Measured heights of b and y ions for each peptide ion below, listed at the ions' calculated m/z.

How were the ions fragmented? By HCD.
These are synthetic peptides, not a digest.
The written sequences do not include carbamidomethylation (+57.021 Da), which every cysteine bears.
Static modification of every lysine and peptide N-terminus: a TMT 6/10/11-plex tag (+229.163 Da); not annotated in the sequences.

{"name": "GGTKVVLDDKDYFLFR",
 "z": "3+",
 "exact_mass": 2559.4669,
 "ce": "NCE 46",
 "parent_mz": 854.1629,
 "masses": [175.119, 287.192, 322.187, 344.213, 401.763, 435.271, 445.261, 451.297, 500.831, 557.373, 582.340, 609.348, 614.887, 672.400, 745.403, 802.519, 860.430, 901.587, 908.543, 1000.656, 1217.688, 1228.767, 1332.715],
 "heights": [100, 12, 22, 10, 11, 10, 12, 12, 9, 3, 9, 5, 6, 13, 90, 16, 7, 12, 4, 3, 10, 3, 5],
 "assignment": ["y(1)", "b(1)", "y(2)", "b(2)", "b(4)++", "y(3)", "b(3)", "b(5)++", "b(6)++", "b(7)++", "y(4)", "y(7)++", "b(8)++", "b(9)++", "y(5)", "b(4)", "y(6)", "b(5)", "b(11)++", "b(6)", "y(7)", "b(8)", "y(8)"]}

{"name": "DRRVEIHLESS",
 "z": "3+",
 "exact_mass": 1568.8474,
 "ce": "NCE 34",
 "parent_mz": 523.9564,
 "masses": [106.050, 193.082, 251.153, 345.197, 443.259, 499.801, 568.330, 613.336, 624.872, 689.394, 732.910],
 "heights": [9, 15, 3, 28, 18, 13, 100, 13, 13, 15, 2],
 "assignment": ["y(1)", "y(2)", "b(2)++", "b(1)", "b(5)++", "b(6)++", "b(7)++", "y(10)++", "b(8)++", "b(9)++", "b(10)++"]}

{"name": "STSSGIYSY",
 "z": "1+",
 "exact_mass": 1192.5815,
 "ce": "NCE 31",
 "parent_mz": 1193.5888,
 "masses": [269.113, 317.202, 418.250, 432.177, 505.282, 592.314, 649.335, 762.419, 925.483, 1012.515],
 "heights": [1, 14, 17, 1, 22, 27, 94, 100, 61, 31],
 "assignment": ["y(2)", "b(1)", "b(2)", "y(3)", "b(3)", "b(4)", "b(5)", "b(6)", "b(7)", "b(8)"]}

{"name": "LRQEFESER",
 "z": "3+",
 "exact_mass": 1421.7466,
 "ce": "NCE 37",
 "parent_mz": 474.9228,
 "masses": [175.119, 250.181, 304.162, 314.211, 343.254, 378.732, 391.194, 452.266, 499.355, 516.787, 520.236, 540.757, 560.303, 624.825, 667.305, 756.457, 796.347, 924.406, 1032.568, 1119.600],
 "heights": [100, 24, 7, 6, 17, 36, 56, 13, 15, 47, 51, 4, 31, 38, 53, 3, 19, 13, 4, 2],
 "assignment": ["y(1)", "b(2)++", "y(2)", "b(3)++", "b(1)", "b(4)++", "y(3)", "b(5)++", "b(2)", "b(6)++", "y(4)", "y(8)++", "b(7)++", "b(8)++", "y(5)", "b(4)", "y(6)", "y(7)", "b(6)", "b(7)"]}

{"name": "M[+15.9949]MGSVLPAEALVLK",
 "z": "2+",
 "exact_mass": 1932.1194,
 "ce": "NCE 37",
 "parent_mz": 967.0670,
 "masses": [376.276, 489.360, 508.246, 565.268, 588.428, 652.300, 701.512, 713.448, 751.368, 864.452, 901.592, 972.629, 1032.542, 1069.682, 1161.585, 1182.766, 1232.622, 1345.706, 1368.866, 1425.888, 1444.774, 1557.858],
 "heights": [100, 91, 9, 5, 48, 21, 21, 1, 37, 53, 11, 6, 3, 81, 5, 18, 6, 4, 2, 5, 2, 1],
 "assignment": ["y(1)", "y(2)", "b(2)", "b(3)", "y(3)", "b(4)", "y(4)", "y(12)++", "b(5)", "b(6)", "y(6)", "y(7)", "b(8)", "y(8)", "b(9)", "y(9)", "b(10)", "b(11)", "y(11)", "y(12)", "b(12)", "b(13)"]}

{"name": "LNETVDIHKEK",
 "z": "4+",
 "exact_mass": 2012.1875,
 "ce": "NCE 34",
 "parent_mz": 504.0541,
 "masses": [333.883, 343.254, 371.578, 376.276, 431.792, 457.297, 500.321, 503.633, 505.318, 556.863, 586.340, 614.377, 663.911, 687.387, 901.483],
 "heights": [14, 3, 17, 14, 31, 8, 42, 100, 11, 8, 8, 25, 8, 14, 17],
 "assignment": ["y(4)+++", "b(1)", "y(5)+++", "y(1)", "y(3)++", "b(2)", "y(4)++", "b(9)+++", "y(2)", "y(5)++", "b(3)", "y(6)++", "y(7)++", "b(4)", "b(6)"]}

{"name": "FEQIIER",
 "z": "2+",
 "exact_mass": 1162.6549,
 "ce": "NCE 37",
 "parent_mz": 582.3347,
 "masses": [175.119, 304.162, 377.239, 417.246, 506.281, 530.330, 634.340, 658.388, 747.424, 787.431, 860.508, 989.551],
 "heights": [70, 6, 13, 6, 30, 6, 100, 24, 78, 21, 30, 29],
 "assignment": ["y(1)", "y(2)", "b(1)", "y(3)", "b(2)", "y(4)", "b(3)", "y(5)", "b(4)", "y(6)", "b(5)", "b(6)"]}

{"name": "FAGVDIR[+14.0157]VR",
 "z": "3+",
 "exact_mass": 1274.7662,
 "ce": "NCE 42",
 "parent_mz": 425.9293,
 "masses": [175.119, 222.656, 274.187, 279.198, 336.711, 377.239, 414.756, 448.276, 450.275, 505.297, 557.388, 604.366, 719.393],
 "heights": [28, 2, 17, 100, 1, 20, 1, 12, 3, 24, 2, 4, 9],
 "assignment": ["y(1)", "y(3)++", "y(2)", "y(4)++", "y(5)++", "b(1)", "y(7)++", "b(2)", "y(8)++", "b(3)", "y(4)", "b(4)", "b(5)"]}

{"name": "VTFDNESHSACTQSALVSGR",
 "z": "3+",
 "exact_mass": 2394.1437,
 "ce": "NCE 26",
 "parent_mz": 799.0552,
 "masses": [580.283, 623.799, 659.317, 730.849, 935.467, 1022.499, 1078.531, 1149.568, 1236.600],
 "heights": [100, 100, 50, 50, 50, 50, 50, 50, 100],
 "assignment": ["b(8)++", "b(9)++", "b(10)++", "y(14)++", "b(6)", "b(7)", "y(10)", "y(11)", "y(12)"]}